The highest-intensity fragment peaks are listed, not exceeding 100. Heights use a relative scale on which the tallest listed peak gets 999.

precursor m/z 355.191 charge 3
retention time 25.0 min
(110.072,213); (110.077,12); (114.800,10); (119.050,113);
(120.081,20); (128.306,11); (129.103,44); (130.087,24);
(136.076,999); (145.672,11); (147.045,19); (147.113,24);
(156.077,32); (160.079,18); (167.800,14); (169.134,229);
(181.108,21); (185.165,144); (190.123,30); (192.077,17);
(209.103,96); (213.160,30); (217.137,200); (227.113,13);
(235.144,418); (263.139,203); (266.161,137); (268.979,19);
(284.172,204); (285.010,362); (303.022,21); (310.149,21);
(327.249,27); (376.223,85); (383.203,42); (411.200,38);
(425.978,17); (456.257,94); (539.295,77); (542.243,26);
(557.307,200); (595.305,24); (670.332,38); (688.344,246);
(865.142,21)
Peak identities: y1 +K at 147.113 | y2 +H at 284.172 | y4 +TA at 456.257 | y5 +T at 557.307 | y6 +M at 688.344 | b2 +YV at 263.139 | b3 +I at 376.223 | y1-H2O at 129.103 | y1-NH3 at 130.087 | y2-H2O at 266.161 | y5-H2O at 539.295 | y6-H2O at 670.332 | a2 at 235.144 | internal-AH-CO at 181.108 | internal-VI-CO at 185.165 | internal-AH at 209.103 | internal-VI at 213.160 | internal-TAH at 310.149 | internal-TTAH at 411.200 | H immonium at 110.072 | Y immonium at 136.076
Possible peptides:
* YVIMTTAHK | 99%
Molecular formula: C48H78N12O13S; Matched intensity: 72%; Cleavages seen: 6 of 8; From protein: Endoplasmic reticulum lectin 1 (ERLEC1, Q96DZ1); Protein positions: 66-74; Taxon: Homo sapiens; Residues whose order the peaks leave open: Y1-V2, T6-A7

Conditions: Sample species: Homo sapiens. The data were collected using HCD fragmentation.